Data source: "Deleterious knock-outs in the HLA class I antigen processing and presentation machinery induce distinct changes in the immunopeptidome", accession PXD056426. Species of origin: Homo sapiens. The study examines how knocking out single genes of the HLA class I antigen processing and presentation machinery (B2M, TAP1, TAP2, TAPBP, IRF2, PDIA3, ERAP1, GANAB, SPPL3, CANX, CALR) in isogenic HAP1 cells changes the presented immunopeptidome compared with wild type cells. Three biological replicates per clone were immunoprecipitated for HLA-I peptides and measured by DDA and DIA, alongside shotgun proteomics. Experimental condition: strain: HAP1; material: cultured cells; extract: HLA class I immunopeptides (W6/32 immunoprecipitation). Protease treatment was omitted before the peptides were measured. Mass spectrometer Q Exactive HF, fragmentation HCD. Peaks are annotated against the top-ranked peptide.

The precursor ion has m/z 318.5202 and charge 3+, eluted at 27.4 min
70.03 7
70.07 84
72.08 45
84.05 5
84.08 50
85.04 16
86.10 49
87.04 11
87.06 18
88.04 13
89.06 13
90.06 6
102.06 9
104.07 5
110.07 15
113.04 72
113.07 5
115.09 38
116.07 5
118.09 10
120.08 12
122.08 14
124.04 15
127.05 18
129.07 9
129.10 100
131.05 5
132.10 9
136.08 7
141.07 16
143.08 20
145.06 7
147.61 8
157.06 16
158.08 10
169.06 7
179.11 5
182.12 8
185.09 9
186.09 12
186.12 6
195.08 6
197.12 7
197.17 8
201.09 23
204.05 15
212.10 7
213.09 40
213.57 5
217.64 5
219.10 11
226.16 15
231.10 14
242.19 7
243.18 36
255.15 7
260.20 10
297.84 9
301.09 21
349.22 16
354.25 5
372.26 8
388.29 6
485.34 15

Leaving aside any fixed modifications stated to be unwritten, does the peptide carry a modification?
Modifications to report: none.

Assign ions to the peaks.
70.07 → imm P
84.08 → imm K-17
86.10 → imm L/I
87.06 → imm N
88.04 → imm D
115.09 → a2
132.10 → y1
143.08 → b2
242.19 → y2-18
243.18 → y4^2
260.20 → y2
349.22 → y6^2
354.25 → PKK internal
388.29 → y3
485.34 → y4

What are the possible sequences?
AANPDPKKL
Chance of being right: 99%
Runners-up: none in contention

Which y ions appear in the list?
y1, y2, y3, y4 and y6.

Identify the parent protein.
Elongin-A (ELOA, Q14241), residues 18 to 26.